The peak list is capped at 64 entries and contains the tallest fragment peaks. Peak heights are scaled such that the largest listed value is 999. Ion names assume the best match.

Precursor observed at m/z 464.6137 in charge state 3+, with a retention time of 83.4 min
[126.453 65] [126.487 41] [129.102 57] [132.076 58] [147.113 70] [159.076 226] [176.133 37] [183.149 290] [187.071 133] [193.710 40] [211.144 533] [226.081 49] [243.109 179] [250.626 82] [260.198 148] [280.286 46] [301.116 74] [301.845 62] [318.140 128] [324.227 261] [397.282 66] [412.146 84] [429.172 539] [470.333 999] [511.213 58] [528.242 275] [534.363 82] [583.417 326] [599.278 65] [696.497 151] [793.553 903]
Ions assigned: 129.10 = y1-H2O+, 147.11 = y1+, 159.08 = a2+, 183.15 = internal PL-CO, 187.07 = b2+, 211.14 = internal PL, 243.11 = internal NQ, 260.20 = y2+, 301.12 = b3+, 324.23 = internal PLL, 397.28 = y7++, 412.15 = b4-NH3+, 429.17 = b4+, 470.33 = y4+, 511.21 = b5-NH3+, 528.24 = b5+, 534.36 = internal PLLPL, 583.42 = y5+, 599.28 = b6+, 696.50 = y6+, 793.55 = y7+
Proposed peptides:
* DANQVAPLLPLIK (99%)
Elemental formula: C64H110N16O18; Theoretical neutral mass: 1390.8184 Da; Error: +0.6 ppm; Matched intensity: 90%; Cleavages seen: 10 of 12; Taxon: Sordaria macrospora; Order not fixed by the main ion series: D1-A2, P10-L11

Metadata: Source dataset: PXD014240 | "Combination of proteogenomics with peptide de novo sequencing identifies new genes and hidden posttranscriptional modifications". The sample comes from Sordaria macrospora. The sample: strain: R19027 (wild type); genotype: wild type; genome: PRJNA391581; material: mycelium; time: 7 days; medium: BMM liquid medium; method: trypsin digestion, pH 8. Proteins were digested with trypsin.